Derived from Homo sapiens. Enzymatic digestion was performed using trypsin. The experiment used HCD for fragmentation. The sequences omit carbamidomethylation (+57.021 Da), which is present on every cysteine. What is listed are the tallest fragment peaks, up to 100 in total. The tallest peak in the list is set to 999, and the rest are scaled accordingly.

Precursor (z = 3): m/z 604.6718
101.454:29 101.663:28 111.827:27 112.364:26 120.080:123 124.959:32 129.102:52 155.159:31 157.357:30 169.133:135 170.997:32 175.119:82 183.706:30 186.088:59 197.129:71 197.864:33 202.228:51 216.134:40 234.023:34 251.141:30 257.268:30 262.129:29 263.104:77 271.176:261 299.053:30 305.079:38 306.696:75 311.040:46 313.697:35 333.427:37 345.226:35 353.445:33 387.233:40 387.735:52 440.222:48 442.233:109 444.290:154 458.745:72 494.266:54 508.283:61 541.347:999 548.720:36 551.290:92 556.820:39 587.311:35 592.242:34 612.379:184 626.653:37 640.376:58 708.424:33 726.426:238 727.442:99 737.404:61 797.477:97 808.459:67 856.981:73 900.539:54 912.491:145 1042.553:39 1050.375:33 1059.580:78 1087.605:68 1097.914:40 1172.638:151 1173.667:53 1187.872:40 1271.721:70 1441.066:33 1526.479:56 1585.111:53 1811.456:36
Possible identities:
1) VPESKVIFDANAPVAVR - confident
Modifications: none; Chemical formula: C82H134N22O24; Calculated mass: 1810.9941 Da; Intensity explained: 62%; Bond coverage: 12 of 16; Species: Homo sapiens; Precursor neutral mass: 1810.994 Da
Fragment matches: {"120.080": "imm. F", "169.133": "a2", "175.119": "y1", "186.088": "int(AN)", "197.129": "b2", "216.134": "int(SK)", "263.104": "int(FD)", "271.176": "y5++", "306.696": "y6++", "345.226": "y3", "442.233": "int(PESK)", "444.290": "y4", "508.283": "b9++", "541.347": "y5", "612.379": "y6", "640.376": "b6", "726.426": "y7", "797.477": "y8", "808.459": "y15++", "856.981": "y16++", "912.491": "y9", "1172.638": "y11", "1271.721": "y12"}